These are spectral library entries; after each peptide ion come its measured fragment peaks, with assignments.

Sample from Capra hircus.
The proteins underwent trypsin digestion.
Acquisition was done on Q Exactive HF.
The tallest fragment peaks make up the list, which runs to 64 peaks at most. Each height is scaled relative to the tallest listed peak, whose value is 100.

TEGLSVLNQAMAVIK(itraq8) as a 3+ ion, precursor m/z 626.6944
101.07 15 Imm-Q
104.05 39 Imm-M
129.10 5
132.08 9
132.79 5
139.09 10
140.07 7
141.09 7
143.12 14 int. GL-CO
145.10 6
147.11 6
149.12 13
168.07 6
171.11 10 int. GL
172.27 5
175.09 5 int. AM-CO
185.09 6
185.17 10
187.11 6 int. SV
201.18 11
203.08 7 int. AM
203.10 40 a2
203.18 21
205.19 22
211.11 5
213.11 6
215.12 7
219.19 13
221.20 15
223.20 24
226.08 10
228.13 13 int. LN
231.10 32 b2
231.13 5
243.11 21 int. NQ
251.11 5
282.70 9 y2 2+
288.12 31 b3
305.21 9 intact tag
314.15 11 int. NQA
339.21 6
356.19 7 int. LNQ
373.21 7 a4
401.20 9 b4
407.72 6
450.31 8
451.31 100 y1
456.21 14
507.26 7
542.30 6
551.28 6
564.40 80 y2
569.29 20 b6-H2O
587.31 12 b6
613.33 5
663.47 22 y3
682.38 7 b7-H2O
700.39 9 b7
734.51 26 y4
814.42 6 b8
865.55 9 y5
942.49 6 b9
995.50 6 b10-H2O
1013.54 10 b10
Match confidence: near certain

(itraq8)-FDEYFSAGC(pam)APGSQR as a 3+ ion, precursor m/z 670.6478
101.07 13 Imm-Q
102.06 16 Imm-E
110.07 100
112.09 6 Imm-R-NH3
130.07 8
136.08 96 Imm-Y
139.09 11
141.09 24
143.10 8
145.10 31
147.06 15
147.11 41
149.12 11
153.11 20
157.10 12
159.09 9
159.10 18
163.10 7
163.11 25
169.13 11
175.09 6
175.12 35 y1
183.15 7
185.09 6
189.09 10
198.09 13
201.13 6
201.18 50
203.05 6
203.18 50
205.19 19
219.19 31
221.19 29
223.20 17
227.43 6
229.12 6
235.11 6
288.20 6
294.69 8
305.21 34
323.22 21
333.17 43
388.29 6
404.28 9
418.29 11
434.25 8
447.23 11 y4
451.32 42
452.27 7
474.32 7
527.26 10 y5-NH3
544.28 40 y5
567.30 26 b2
615.32 19 y6
619.34 6
668.35 7 a3
696.35 54 b3
789.36 6 y7
831.42 14 a4
846.39 19 y8
859.41 24 b4
862.48 7
917.43 9 y9
1075.52 8 b6-H2O
Match confidence: very likely